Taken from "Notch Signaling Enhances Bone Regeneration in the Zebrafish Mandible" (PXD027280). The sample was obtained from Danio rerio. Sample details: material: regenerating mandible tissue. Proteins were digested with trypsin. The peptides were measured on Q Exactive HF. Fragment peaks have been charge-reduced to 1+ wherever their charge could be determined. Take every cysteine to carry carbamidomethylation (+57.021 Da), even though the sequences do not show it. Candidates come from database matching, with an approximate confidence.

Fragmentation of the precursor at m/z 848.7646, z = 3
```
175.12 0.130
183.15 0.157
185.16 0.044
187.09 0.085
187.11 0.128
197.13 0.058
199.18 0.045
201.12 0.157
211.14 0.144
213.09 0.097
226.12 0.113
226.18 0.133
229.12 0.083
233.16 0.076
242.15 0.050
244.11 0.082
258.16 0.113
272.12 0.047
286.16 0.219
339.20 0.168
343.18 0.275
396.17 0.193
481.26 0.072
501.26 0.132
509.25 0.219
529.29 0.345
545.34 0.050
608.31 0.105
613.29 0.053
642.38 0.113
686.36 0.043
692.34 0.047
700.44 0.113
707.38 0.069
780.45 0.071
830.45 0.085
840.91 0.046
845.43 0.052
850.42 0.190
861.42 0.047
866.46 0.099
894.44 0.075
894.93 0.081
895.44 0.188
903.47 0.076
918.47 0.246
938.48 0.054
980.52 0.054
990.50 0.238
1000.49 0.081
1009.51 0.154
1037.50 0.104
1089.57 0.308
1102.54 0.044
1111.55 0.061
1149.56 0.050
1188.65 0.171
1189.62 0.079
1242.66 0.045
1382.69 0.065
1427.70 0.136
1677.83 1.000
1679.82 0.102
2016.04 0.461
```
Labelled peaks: y1 +R 175.12, y4 +PAW 529.29, y5 +L 642.38, y7 +SH 866.46, y14 1677.83, y15^2 +Q 903.47, y17 +PI 2016.04, b2 +VW 286.16, b3 +G 343.18, y15-H2O^2 894.44, y15-NH3^2 894.93, b7-NH3 850.42, a2 258.16, internal-PIQ 339.20
Assignment: VWGWPIQPNTEQELSHLPAWR
Probability: 0.90
Modifications: none
Chemical formula: C119H170N32O31
Calculated mass: 2543.2710 Da
Precursor mass error: +0.4 ppm
Explained intensity: 40%
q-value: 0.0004
Residues whose order the peaks leave open: V1-W2, P5-I6, P8-L14, S15-H16, P18-W20